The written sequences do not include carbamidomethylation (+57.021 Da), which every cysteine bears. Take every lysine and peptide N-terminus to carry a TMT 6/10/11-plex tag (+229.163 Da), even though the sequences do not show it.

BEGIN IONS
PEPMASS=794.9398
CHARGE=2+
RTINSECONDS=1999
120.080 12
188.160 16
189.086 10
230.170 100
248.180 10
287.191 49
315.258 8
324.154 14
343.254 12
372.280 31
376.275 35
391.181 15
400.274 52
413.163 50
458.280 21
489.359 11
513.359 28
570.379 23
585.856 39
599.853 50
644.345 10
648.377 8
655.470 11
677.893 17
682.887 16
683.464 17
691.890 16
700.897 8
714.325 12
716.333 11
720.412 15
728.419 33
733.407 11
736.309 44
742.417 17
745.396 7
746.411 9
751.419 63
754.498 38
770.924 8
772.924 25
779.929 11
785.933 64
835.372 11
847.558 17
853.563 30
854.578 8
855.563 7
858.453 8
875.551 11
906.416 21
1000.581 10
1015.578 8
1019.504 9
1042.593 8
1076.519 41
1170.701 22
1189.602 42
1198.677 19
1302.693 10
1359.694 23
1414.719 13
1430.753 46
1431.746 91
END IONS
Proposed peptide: GLLGLAVPPEPSTS, carrying a sodium ion in place of a proton (+21.982 Da) at an undetermined site, probability 90%
Species: Gallus gallus
Peak identities: 189.086: y2-H2O, 230.170: whole tag, 287.191: b1, 372.280: a2, 391.181: y4, 400.274: b2, 513.359: b3, 570.379: b4, 655.470: a5, 683.464: b5, 736.309: y7, 754.498: b6, 785.933: p-H2O 2+, 835.372: y8, 853.563: b7, 906.416: y9, 1019.504: y10, 1076.519: y11, 1189.602: y12, 1302.693: y13

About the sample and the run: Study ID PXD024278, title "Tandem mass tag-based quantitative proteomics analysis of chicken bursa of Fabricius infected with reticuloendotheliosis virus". Material from Gallus gallus was analysed. The sample: strain: specific-pathogen-free chicken; material: bursa of Fabricius; fraction: 5. Peptides were generated by digestion with trypsin. The measurements used Q Exactive Plus as the mass spectrometer and HCD for fragmentation.